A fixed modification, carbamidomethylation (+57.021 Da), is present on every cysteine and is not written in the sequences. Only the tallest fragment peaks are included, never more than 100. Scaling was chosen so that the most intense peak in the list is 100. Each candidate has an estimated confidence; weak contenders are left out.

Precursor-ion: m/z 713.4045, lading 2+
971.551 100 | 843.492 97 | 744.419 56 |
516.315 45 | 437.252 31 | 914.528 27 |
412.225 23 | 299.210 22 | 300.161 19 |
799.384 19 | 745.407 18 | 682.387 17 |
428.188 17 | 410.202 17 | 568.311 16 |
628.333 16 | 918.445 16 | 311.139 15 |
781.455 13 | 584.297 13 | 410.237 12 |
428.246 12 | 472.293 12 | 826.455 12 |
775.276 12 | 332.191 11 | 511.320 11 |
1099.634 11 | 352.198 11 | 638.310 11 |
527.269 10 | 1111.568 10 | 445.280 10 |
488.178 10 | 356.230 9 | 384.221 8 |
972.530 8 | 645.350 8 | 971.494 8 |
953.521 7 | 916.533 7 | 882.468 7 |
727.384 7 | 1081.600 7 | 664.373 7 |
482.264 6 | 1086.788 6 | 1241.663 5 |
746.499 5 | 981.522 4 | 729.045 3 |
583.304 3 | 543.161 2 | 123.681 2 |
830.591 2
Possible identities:
#1 LAAAQGAVVEALNAK [near certain]
Modifications: none | Calculated monoisotopic mass: 1424.7987 Da | Mass error: -3.0 ppm | Backbone bonds with an ion: 9 of 14 | From protein: Radial spoke protein 17 (RSP17, Q27YT8) | Protein positions: 324-338 | Protein's organism: Chlamydomonas reinhardtii | Order not shown by the fragments: L1-A2, A3-Q5, N13-K15
Peak identities:
mz,ion
971.551,y10+
843.492,y8+
744.419,y7+
516.315,y5+
437.252,b5-H2O+
914.528,y9+
682.387,b8+
628.333,y6-NH3+
781.455,b9+
428.246,y4-NH3+
826.455,y8-NH3+
332.191,y3+
445.280,y4+
645.350,y6+
727.384,y7-NH3+
1081.600,y11-H2O+
664.373,b8-H2O+
1241.663,y13+
981.522,b11+

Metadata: This one is from Chlamydomonas reinhardtii. The sample: material: purified mitochondria; extract: immunoprecipitation eluate. Digest: trypsin. The mass spectrometer was Q Exactive.